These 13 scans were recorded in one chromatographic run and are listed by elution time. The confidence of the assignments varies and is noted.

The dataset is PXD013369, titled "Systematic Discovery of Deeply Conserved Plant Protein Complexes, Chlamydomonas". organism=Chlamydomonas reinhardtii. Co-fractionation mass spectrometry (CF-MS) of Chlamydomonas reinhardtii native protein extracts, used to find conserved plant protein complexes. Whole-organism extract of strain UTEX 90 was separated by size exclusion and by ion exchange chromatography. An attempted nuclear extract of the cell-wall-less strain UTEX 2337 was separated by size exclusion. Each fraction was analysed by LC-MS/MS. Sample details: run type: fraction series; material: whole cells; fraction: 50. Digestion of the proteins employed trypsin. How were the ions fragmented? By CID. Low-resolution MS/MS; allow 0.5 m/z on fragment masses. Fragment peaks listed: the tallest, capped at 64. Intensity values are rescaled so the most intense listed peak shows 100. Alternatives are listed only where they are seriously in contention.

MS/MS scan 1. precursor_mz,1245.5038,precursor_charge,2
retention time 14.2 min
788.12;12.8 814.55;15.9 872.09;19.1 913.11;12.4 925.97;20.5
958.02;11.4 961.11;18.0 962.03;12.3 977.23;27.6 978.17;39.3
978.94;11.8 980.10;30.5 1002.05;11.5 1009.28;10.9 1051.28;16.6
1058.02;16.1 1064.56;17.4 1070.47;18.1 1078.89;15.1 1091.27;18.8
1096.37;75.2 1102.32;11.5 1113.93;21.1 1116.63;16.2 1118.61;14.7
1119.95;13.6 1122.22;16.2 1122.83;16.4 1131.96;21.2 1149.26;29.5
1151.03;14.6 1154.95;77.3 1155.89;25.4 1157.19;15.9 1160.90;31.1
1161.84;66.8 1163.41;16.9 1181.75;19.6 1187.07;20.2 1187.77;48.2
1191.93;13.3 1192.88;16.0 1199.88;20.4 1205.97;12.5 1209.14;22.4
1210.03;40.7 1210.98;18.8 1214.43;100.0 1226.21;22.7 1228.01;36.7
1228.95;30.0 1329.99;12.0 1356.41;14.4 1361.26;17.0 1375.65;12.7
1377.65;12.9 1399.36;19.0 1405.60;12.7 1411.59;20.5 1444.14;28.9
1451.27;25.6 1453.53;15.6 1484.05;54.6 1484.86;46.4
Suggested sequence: no confident match
Neutral mass: 2488.993 Da

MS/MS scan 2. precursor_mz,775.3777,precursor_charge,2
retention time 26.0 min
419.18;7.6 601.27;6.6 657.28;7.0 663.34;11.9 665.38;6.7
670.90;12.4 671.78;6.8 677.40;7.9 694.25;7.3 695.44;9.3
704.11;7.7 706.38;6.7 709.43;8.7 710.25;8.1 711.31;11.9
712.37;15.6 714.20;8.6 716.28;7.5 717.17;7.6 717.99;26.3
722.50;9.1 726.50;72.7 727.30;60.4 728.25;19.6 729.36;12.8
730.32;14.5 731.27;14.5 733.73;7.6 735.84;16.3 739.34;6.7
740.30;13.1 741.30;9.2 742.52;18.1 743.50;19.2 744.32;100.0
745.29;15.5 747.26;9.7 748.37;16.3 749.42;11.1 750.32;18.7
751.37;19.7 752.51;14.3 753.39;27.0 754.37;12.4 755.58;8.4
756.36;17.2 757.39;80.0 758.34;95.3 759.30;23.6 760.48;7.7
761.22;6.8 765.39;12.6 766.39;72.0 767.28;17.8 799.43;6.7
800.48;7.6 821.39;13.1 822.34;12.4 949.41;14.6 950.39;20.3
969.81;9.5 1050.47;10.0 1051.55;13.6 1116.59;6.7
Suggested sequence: no peptide assigned
Neutral mass: 1548.741 Da

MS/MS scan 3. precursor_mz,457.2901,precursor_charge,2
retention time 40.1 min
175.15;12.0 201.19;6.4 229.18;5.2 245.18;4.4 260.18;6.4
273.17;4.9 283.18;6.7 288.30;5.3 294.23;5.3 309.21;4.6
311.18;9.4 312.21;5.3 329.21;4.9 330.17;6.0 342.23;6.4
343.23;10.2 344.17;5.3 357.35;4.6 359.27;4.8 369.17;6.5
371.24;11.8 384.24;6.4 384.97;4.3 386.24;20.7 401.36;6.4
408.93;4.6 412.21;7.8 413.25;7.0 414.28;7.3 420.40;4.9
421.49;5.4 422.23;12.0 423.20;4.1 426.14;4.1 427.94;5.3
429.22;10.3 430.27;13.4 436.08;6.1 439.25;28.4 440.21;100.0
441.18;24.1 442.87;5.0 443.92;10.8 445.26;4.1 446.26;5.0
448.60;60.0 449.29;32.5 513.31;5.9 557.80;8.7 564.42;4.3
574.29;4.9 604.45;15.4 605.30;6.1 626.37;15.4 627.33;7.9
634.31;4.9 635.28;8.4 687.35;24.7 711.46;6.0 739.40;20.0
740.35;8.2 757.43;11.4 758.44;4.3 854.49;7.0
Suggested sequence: RGWLLLR
Assignment confidence: toss-up
Other candidates: RLWGLLR, long shot
Neutral mass: 912.566 Da
Ions assigned for the leading candidate:
175.15;12.0[y1] 201.19;6.4[unknown] 229.18;5.2[unknown] 245.18;4.4[unknown] 260.18;6.4[unknown]
273.17;4.9[unknown] 283.18;6.7[unknown] 288.30;5.3[y2] 294.23;5.3[unknown] 309.21;4.6[unknown]
311.18;9.4[unknown] 312.21;5.3[unknown] 329.21;4.9[unknown] 330.17;6.0[unknown] 342.23;6.4[unknown]
343.23;10.2[unknown] 344.17;5.3[unknown] 357.35;4.6[unknown] 359.27;4.8[unknown] 369.17;6.5[unknown]
371.24;11.8[unknown] 384.24;6.4[y3-NH3] 384.97;4.3[unknown] 386.24;20.7[unknown] 401.36;6.4[y3]
408.93;4.6[unknown] 412.21;7.8[unknown] 413.25;7.0[unknown] 414.28;7.3[unknown] 420.40;4.9[unknown]
421.49;5.4[unknown] 422.23;12.0[unknown] 423.20;4.1[unknown] 426.14;4.1[unknown] 427.94;5.3[unknown]
429.22;10.3[unknown] 430.27;13.4[unknown] 436.08;6.1[unknown] 439.25;28.4[unknown] 440.21;100.0[unknown]
441.18;24.1[unknown] 442.87;5.0[unknown] 443.92;10.8[unknown] 445.26;4.1[unknown] 446.26;5.0[unknown]
448.60;60.0[precursor-H2O^2+] 449.29;32.5[unknown] 513.31;5.9[b4] 557.80;8.7[unknown] 564.42;4.3[unknown]
574.29;4.9[unknown] 604.45;15.4[unknown] 605.30;6.1[unknown] 626.37;15.4[b5] 627.33;7.9[b5 iso1]
634.31;4.9[unknown] 635.28;8.4[unknown] 687.35;24.7[unknown] 711.46;6.0[unknown] 739.40;20.0[b6]
740.35;8.2[b6 iso1] 757.43;11.4[y6] 758.44;4.3[y6 iso1] 854.49;7.0[unknown]

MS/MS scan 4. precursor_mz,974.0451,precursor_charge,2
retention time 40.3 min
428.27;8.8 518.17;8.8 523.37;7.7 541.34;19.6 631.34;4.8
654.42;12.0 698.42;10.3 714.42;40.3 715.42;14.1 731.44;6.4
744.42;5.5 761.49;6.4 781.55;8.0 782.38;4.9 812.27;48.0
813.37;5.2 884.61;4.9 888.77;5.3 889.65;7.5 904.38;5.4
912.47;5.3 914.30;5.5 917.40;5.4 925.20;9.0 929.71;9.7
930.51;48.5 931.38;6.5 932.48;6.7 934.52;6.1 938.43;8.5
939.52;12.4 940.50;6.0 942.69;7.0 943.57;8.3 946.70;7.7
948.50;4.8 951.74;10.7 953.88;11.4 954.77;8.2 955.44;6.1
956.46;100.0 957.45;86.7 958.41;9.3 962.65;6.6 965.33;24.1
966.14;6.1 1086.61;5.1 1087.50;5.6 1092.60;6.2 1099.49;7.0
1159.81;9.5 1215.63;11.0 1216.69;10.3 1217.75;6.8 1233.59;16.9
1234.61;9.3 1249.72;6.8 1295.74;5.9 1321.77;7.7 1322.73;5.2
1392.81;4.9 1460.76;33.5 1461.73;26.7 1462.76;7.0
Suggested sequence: no reliable match
Neutral mass: 1946.076 Da

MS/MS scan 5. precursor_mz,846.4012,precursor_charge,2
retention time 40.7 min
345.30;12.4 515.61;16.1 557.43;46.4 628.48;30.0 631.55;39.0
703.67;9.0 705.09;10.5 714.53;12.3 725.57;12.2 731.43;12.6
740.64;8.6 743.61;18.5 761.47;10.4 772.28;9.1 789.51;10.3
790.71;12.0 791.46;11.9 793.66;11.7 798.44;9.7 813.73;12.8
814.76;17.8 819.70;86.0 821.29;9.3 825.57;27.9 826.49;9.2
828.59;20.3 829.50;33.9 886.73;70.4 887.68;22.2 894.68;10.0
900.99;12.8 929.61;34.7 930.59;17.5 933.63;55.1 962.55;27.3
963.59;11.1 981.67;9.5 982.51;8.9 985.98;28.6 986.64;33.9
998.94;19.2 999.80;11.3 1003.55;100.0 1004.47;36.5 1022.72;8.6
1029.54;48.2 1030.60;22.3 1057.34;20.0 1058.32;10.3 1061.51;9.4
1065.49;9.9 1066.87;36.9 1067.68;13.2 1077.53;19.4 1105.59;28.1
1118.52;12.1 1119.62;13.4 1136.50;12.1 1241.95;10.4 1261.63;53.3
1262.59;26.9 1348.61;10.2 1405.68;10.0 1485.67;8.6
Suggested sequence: not identified
Neutral mass: 1690.788 Da

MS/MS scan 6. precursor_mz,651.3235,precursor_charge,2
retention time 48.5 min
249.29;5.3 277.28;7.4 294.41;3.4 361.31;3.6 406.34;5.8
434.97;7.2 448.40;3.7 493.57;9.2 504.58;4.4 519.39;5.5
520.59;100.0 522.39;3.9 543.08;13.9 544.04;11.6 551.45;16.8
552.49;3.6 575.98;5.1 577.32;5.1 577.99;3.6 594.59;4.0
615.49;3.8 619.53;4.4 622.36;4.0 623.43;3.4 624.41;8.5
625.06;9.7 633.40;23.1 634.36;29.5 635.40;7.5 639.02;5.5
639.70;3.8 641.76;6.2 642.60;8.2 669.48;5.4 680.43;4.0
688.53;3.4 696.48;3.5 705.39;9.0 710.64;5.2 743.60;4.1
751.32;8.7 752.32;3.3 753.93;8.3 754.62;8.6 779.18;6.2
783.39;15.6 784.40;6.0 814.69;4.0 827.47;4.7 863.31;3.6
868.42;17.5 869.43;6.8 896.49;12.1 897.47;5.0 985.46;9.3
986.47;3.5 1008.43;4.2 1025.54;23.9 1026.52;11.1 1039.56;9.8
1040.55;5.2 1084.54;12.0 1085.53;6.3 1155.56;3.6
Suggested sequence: FDPDFEPPPLK
Assignment confidence: likely
Neutral mass: 1300.632 Da
Ions assigned:
249.29;5.3[unknown] 277.28;7.4[unknown] 294.41;3.4[unknown] 361.31;3.6[unknown] 406.34;5.8[unknown]
434.97;7.2[unknown] 448.40;3.7[unknown] 493.57;9.2[unknown] 504.58;4.4[unknown] 519.39;5.5[unknown]
520.59;100.0[y9^2+] 522.39;3.9[unknown] 543.08;13.9[unknown] 544.04;11.6[unknown] 551.45;16.8[y5]
552.49;3.6[y5 iso1] 575.98;5.1[unknown] 577.32;5.1[unknown] 577.99;3.6[y10^2+] 594.59;4.0[unknown]
615.49;3.8[unknown] 619.53;4.4[unknown] 622.36;4.0[b5] 623.43;3.4[unknown] 624.41;8.5[unknown]
625.06;9.7[unknown] 633.40;23.1[unknown] 634.36;29.5[unknown] 635.40;7.5[unknown] 639.02;5.5[unknown]
639.70;3.8[unknown] 641.76;6.2[unknown] 642.60;8.2[precursor-H2O^2+] 669.48;5.4[unknown] 680.43;4.0[y6]
688.53;3.4[unknown] 696.48;3.5[unknown] 705.39;9.0[unknown] 710.64;5.2[unknown] 743.60;4.1[unknown]
751.32;8.7[b6] 752.32;3.3[b6 iso1] 753.93;8.3[unknown] 754.62;8.6[unknown] 779.18;6.2[unknown]
783.39;15.6[unknown] 784.40;6.0[unknown] 814.69;4.0[unknown] 827.47;4.7[y7] 863.31;3.6[unknown]
868.42;17.5[unknown] 869.43;6.8[unknown] 896.49;12.1[unknown] 897.47;5.0[unknown] 985.46;9.3[unknown]
986.47;3.5[unknown] 1008.43;4.2[unknown] 1025.54;23.9[unknown] 1026.52;11.1[unknown] 1039.56;9.8[y9]
1040.55;5.2[y9 iso1] 1084.54;12.0[unknown] 1085.53;6.3[unknown] 1155.56;3.6[b10]

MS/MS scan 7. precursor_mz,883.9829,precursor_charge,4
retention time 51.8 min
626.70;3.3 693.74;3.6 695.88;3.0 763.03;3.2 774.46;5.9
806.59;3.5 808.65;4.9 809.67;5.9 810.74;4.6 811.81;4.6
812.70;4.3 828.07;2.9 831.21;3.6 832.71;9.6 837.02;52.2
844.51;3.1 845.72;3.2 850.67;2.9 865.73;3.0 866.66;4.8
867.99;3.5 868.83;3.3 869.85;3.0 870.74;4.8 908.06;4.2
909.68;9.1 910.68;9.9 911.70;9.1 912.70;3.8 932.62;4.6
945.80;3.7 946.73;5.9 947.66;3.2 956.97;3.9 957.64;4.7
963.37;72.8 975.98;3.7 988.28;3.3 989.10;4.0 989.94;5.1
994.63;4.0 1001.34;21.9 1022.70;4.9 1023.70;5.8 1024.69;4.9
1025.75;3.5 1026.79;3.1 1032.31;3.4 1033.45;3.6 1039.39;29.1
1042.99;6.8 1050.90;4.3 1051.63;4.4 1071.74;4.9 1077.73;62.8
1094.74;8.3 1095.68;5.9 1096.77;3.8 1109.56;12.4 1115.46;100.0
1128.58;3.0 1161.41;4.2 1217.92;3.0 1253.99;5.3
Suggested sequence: no confident match
Neutral mass: 3531.902 Da

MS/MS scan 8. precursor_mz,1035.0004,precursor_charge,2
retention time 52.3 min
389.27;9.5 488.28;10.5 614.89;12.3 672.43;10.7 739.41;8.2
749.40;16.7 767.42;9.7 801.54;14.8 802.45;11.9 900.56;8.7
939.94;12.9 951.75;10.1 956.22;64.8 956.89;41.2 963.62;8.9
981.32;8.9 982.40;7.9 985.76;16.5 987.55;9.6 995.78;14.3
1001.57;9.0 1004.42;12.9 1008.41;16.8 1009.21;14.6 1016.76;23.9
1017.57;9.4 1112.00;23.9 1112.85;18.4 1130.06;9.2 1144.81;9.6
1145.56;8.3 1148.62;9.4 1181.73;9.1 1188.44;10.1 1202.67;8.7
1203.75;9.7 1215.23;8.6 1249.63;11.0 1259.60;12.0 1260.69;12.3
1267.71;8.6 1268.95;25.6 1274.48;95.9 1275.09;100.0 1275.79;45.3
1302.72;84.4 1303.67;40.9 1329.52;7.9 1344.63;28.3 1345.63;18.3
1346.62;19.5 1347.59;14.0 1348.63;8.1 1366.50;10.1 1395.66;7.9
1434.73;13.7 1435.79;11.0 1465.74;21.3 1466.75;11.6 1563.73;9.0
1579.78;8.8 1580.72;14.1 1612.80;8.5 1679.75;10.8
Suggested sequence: GGVGWFYPGSGATADSVIAEK
Assignment confidence: likely
Neutral mass: 2067.986 Da
Ions assigned:
389.27;9.5[unknown] 488.28;10.5[unknown] 614.89;12.3[unknown] 672.43;10.7[unknown] 739.41;8.2[a7]
749.40;16.7[b7-H2O] 767.42;9.7[b7] 801.54;14.8[unknown] 802.45;11.9[unknown] 900.56;8.7[unknown]
939.94;12.9[unknown] 951.75;10.1[unknown] 956.22;64.8[unknown] 956.89;41.2[unknown] 963.62;8.9[unknown]
981.32;8.9[unknown] 982.40;7.9[unknown] 985.76;16.5[unknown] 987.55;9.6[y10-NH3] 995.78;14.3[unknown]
1001.57;9.0[unknown] 1004.42;12.9[y10] 1008.41;16.8[b10] 1009.21;14.6[unknown] 1016.76;23.9[unknown]
1017.57;9.4[unknown] 1112.00;23.9[unknown] 1112.85;18.4[unknown] 1130.06;9.2[unknown] 1144.81;9.6[unknown]
1145.56;8.3[unknown] 1148.62;9.4[y12] 1181.73;9.1[unknown] 1188.44;10.1[unknown] 1202.67;8.7[unknown]
1203.75;9.7[unknown] 1215.23;8.6[unknown] 1249.63;11.0[unknown] 1259.60;12.0[unknown] 1260.69;12.3[unknown]
1267.71;8.6[unknown] 1268.95;25.6[unknown] 1274.48;95.9[unknown] 1275.09;100.0[unknown] 1275.79;45.3[unknown]
1302.72;84.4[y14] 1303.67;40.9[y14 iso1] 1329.52;7.9[unknown] 1344.63;28.3[unknown] 1345.63;18.3[unknown]
1346.62;19.5[unknown] 1347.59;14.0[unknown] 1348.63;8.1[unknown] 1366.50;10.1[unknown] 1395.66;7.9[a15]
1434.73;13.7[unknown] 1435.79;11.0[unknown] 1465.74;21.3[y15] 1466.75;11.6[y15 iso1] 1563.73;9.0[unknown]
1579.78;8.8[unknown] 1580.72;14.1[unknown] 1612.80;8.5[y16] 1679.75;10.8[unknown]

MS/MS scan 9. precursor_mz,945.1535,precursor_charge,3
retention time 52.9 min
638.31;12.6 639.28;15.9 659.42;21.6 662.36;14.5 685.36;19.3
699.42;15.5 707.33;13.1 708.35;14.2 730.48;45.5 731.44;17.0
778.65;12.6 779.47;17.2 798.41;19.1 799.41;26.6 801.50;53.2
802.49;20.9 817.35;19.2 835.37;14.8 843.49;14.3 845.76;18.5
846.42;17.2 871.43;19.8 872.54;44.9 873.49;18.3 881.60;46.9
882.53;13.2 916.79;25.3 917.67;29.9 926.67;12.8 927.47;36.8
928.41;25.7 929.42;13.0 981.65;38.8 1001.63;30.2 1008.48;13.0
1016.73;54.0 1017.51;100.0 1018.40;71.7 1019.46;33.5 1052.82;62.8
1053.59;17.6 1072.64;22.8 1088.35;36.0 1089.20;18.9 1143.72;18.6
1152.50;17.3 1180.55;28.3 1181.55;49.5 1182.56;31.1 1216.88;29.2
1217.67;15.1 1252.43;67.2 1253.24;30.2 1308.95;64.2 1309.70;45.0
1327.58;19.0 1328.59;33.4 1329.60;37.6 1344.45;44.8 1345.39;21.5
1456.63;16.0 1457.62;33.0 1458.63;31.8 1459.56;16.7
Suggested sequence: GRPITPEQAAEANAAAAAAAEAAAQEALAK
Assignment confidence: very likely
Molecular formula: C119H197N37O43
Precursor mass error: +0.7 ppm
Intensity explained: 39%
Protein: Sec20 C-terminal domain-containing protein (CHLRE_02g090650v5, A0A2K3E180)
Neutral mass: 2832.439 Da
Ions assigned:
638.31;12.6[unknown] 639.28;15.9[unknown] 659.42;21.6[y6] 662.36;14.5[unknown] 685.36;19.3[unknown]
699.42;15.5[unknown] 707.33;13.1[unknown] 708.35;14.2[unknown] 730.48;45.5[y7] 731.44;17.0[y7 iso1]
778.65;12.6[unknown] 779.47;17.2[unknown] 798.41;19.1[unknown] 799.41;26.6[unknown] 801.50;53.2[y8]
802.49;20.9[y8 iso1] 817.35;19.2[unknown] 835.37;14.8[unknown] 843.49;14.3[unknown] 845.76;18.5[unknown]
846.42;17.2[b18^2+] 871.43;19.8[unknown] 872.54;44.9[y9] 873.49;18.3[y9 iso1] 881.60;46.9[b19^2+]
882.53;13.2[unknown] 916.79;25.3[unknown] 917.67;29.9[unknown] 926.67;12.8[unknown] 927.47;36.8[unknown]
928.41;25.7[unknown] 929.42;13.0[unknown] 981.65;38.8[b21^2+] 1001.63;30.2[y10] 1008.48;13.0[unknown]
1016.73;54.0[unknown] 1017.51;100.0[unknown] 1018.40;71.7[unknown] 1019.46;33.5[unknown] 1052.82;62.8[b23^2+]
1053.59;17.6[unknown] 1072.64;22.8[y11] 1088.35;36.0[b24^2+] 1089.20;18.9[unknown] 1143.72;18.6[y12]
1152.50;17.3[b25^2+] 1180.55;28.3[unknown] 1181.55;49.5[unknown] 1182.56;31.1[unknown] 1216.88;29.2[b26^2+]
1217.67;15.1[unknown] 1252.43;67.2[b27^2+] 1253.24;30.2[unknown] 1308.95;64.2[b28^2+] 1309.70;45.0[unknown]
1327.58;19.0[unknown] 1328.59;33.4[unknown] 1329.60;37.6[unknown] 1344.45;44.8[b29^2+] 1345.39;21.5[unknown]
1456.63;16.0[unknown] 1457.62;33.0[unknown] 1458.63;31.8[unknown] 1459.56;16.7[unknown]

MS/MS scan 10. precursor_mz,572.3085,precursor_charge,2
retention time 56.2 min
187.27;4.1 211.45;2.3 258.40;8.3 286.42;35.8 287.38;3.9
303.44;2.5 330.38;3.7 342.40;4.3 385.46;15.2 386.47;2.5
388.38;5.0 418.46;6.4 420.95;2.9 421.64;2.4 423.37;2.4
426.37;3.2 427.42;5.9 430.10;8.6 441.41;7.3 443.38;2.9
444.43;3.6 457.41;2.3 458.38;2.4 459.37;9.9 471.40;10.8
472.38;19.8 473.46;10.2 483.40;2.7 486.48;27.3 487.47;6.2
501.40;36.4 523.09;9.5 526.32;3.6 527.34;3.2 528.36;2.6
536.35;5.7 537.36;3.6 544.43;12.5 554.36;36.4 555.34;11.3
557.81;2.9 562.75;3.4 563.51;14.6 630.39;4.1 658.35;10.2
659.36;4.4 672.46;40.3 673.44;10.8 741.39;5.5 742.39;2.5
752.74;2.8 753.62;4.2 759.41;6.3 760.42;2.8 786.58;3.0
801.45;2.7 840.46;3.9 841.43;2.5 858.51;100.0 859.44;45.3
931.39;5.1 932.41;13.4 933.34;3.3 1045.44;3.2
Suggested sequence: VWWWTPLR
Assignment confidence: very likely
Molecular formula: C59H78N14O10
Precursor mass error: -0.1 ppm
Intensity explained: 60%
Protein: Uncharacterized protein (CHLRE_06g270750v5, A0A2K3DND3)
Neutral mass: 1142.602 Da
Ions assigned:
187.27;4.1[unknown] 211.45;2.3[unknown] 258.40;8.3[a2] 286.42;35.8[b2] 287.38;3.9[unknown]
303.44;2.5[unknown] 330.38;3.7[unknown] 342.40;4.3[unknown] 385.46;15.2[y3] 386.47;2.5[y3 iso1]
388.38;5.0[unknown] 418.46;6.4[unknown] 420.95;2.9[unknown] 421.64;2.4[unknown] 423.37;2.4[unknown]
426.37;3.2[unknown] 427.42;5.9[unknown] 430.10;8.6[y6^2+] 441.41;7.3[unknown] 443.38;2.9[unknown]
444.43;3.6[a3] 457.41;2.3[unknown] 458.38;2.4[unknown] 459.37;9.9[unknown] 471.40;10.8[unknown]
472.38;19.8[b3] 473.46;10.2[unknown] 483.40;2.7[unknown] 486.48;27.3[y4] 487.47;6.2[y4 iso1]
501.40;36.4[unknown] 523.09;9.5[y7^2+] 526.32;3.6[unknown] 527.34;3.2[unknown] 528.36;2.6[unknown]
536.35;5.7[unknown] 537.36;3.6[unknown] 544.43;12.5[unknown] 554.36;36.4[unknown] 555.34;11.3[unknown]
557.81;2.9[unknown] 562.75;3.4[unknown] 563.51;14.6[precursor-H2O^2+] 630.39;4.1[a4] 658.35;10.2[b4]
659.36;4.4[b4 iso1] 672.46;40.3[y5] 673.44;10.8[y5 iso1] 741.39;5.5[b5-H2O] 742.39;2.5[b5-H2O iso1]
752.74;2.8[unknown] 753.62;4.2[unknown] 759.41;6.3[b5] 760.42;2.8[b5 iso1] 786.58;3.0[unknown]
801.45;2.7[unknown] 840.46;3.9[y6-H2O] 841.43;2.5[y6-H2O iso1] 858.51;100.0[y6] 859.44;45.3[y6 iso1]
931.39;5.1[unknown] 932.41;13.4[unknown] 933.34;3.3[unknown] 1045.44;3.2[unknown]

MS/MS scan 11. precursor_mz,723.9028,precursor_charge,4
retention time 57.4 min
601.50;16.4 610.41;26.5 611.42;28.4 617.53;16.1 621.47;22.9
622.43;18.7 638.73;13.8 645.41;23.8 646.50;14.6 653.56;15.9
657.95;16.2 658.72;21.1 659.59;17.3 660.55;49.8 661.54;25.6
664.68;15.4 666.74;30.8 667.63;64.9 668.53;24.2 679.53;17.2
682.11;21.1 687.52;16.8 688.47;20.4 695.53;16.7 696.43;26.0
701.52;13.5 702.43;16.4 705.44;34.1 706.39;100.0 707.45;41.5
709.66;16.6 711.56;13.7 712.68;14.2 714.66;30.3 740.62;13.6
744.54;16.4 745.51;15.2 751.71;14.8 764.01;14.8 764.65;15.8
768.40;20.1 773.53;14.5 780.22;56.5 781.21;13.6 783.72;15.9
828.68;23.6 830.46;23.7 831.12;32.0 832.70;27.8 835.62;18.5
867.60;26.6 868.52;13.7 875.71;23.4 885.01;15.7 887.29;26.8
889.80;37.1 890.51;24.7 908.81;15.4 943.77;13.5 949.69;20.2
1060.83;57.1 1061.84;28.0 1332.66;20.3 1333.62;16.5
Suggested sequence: KSSYLEDIAILTGGTVVKDELGITLEK
Assignment confidence: likely
Neutral mass: 2891.582 Da
Ions assigned:
601.50;16.4[unknown] 610.41;26.5[unknown] 611.42;28.4[unknown] 617.53;16.1[b11^2+] 621.47;22.9[unknown]
622.43;18.7[unknown] 638.73;13.8[unknown] 645.41;23.8[unknown] 646.50;14.6[unknown] 653.56;15.9[unknown]
657.95;16.2[unknown] 658.72;21.1[unknown] 659.59;17.3[unknown] 660.55;49.8[y6] 661.54;25.6[y6 iso1]
664.68;15.4[unknown] 666.74;30.8[unknown] 667.63;64.9[unknown] 668.53;24.2[unknown] 679.53;17.2[unknown]
682.11;21.1[unknown] 687.52;16.8[unknown] 688.47;20.4[unknown] 695.53;16.7[unknown] 696.43;26.0[b13^2+]
701.52;13.5[unknown] 702.43;16.4[unknown] 705.44;34.1[unknown] 706.39;100.0[unknown] 707.45;41.5[unknown]
709.66;16.6[unknown] 711.56;13.7[unknown] 712.68;14.2[unknown] 714.66;30.3[unknown] 740.62;13.6[unknown]
744.54;16.4[unknown] 745.51;15.2[unknown] 751.71;14.8[y14^2+] 764.01;14.8[unknown] 764.65;15.8[unknown]
768.40;20.1[unknown] 773.53;14.5[y7] 780.22;56.5[y15^2+] 781.21;13.6[unknown] 783.72;15.9[unknown]
828.68;23.6[unknown] 830.46;23.7[y16^2+] 831.12;32.0[unknown] 832.70;27.8[unknown] 835.62;18.5[unknown]
867.60;26.6[unknown] 868.52;13.7[unknown] 875.71;23.4[unknown] 885.01;15.7[unknown] 887.29;26.8[unknown]
889.80;37.1[unknown] 890.51;24.7[unknown] 908.81;15.4[unknown] 943.77;13.5[y18^2+] 949.69;20.2[unknown]
1060.83;57.1[b20^2+] 1061.84;28.0[unknown] 1332.66;20.3[unknown] 1333.62;16.5[unknown]

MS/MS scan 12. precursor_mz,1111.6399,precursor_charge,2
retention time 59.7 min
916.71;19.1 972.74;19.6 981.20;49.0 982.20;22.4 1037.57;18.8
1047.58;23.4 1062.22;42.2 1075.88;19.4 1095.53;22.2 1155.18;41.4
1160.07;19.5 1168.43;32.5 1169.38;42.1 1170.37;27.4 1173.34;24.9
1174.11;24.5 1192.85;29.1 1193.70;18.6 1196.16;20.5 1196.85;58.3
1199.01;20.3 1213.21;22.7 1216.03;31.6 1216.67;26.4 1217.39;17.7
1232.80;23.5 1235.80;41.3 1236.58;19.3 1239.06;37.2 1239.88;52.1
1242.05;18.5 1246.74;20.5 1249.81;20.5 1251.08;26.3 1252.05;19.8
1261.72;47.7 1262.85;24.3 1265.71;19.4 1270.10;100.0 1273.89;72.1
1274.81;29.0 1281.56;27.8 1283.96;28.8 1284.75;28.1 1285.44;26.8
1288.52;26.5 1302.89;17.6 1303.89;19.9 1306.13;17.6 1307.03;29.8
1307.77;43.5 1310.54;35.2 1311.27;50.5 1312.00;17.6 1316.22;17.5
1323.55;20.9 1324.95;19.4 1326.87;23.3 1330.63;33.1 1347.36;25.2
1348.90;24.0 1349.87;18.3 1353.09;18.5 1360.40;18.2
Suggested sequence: no reliable match
Neutral mass: 2221.265 Da

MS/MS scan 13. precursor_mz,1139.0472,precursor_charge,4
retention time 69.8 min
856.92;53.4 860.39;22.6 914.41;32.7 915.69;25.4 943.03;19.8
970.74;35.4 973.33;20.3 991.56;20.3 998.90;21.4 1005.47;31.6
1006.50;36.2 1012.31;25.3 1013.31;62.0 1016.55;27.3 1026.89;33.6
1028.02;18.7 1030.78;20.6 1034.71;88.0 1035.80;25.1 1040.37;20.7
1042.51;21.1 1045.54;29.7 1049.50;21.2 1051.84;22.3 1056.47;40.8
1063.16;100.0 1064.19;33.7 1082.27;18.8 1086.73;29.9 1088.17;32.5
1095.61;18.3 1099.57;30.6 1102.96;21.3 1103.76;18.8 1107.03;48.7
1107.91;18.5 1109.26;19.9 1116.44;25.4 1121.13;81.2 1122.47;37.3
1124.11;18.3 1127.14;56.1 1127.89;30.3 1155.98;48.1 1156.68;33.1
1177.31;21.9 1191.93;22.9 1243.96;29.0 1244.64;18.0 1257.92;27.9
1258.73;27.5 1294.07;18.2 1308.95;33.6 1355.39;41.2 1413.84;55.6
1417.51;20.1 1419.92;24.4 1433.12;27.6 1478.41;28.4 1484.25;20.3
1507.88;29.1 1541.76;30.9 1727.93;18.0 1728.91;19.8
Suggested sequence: no confident match
Neutral mass: 4552.160 Da